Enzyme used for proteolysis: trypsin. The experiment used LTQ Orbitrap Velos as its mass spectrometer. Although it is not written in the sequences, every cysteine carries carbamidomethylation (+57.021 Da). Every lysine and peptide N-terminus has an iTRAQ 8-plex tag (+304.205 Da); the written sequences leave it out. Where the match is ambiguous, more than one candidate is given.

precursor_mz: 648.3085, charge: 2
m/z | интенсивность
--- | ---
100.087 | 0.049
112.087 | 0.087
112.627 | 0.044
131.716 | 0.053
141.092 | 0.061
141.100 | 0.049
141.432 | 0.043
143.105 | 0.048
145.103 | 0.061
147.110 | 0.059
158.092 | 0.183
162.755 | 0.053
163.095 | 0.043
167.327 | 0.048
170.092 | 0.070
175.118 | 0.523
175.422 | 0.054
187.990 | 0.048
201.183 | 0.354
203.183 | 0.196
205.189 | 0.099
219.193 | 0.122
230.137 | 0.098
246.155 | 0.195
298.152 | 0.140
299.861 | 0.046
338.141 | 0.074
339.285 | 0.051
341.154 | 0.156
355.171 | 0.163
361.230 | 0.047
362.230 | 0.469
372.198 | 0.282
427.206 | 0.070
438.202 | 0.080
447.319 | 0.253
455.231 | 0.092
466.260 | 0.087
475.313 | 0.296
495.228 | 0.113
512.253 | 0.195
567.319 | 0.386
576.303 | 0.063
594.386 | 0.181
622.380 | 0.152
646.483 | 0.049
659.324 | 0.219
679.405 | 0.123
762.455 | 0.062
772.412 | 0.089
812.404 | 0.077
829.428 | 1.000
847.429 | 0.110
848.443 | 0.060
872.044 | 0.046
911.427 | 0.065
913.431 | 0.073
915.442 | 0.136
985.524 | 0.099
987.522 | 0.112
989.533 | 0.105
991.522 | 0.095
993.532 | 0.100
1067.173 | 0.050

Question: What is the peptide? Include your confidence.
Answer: GLFGM[Oxidation]GS[Phospho]AR, probability 99%

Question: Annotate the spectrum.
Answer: 175.12 -> y1, 362.23 -> b1, 475.31 -> b2, 372.20 -> y4-H3PO4, 447.32 -> a2, 246.16 -> y2, 158.09 -> y1-NH3, 594.39 -> a3, 622.38 -> b3, 679.41 -> b4, 112.09 -> immonium R-NH3

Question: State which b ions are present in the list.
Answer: b1, b2, b3 and b4.

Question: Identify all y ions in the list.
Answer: y1 and y2.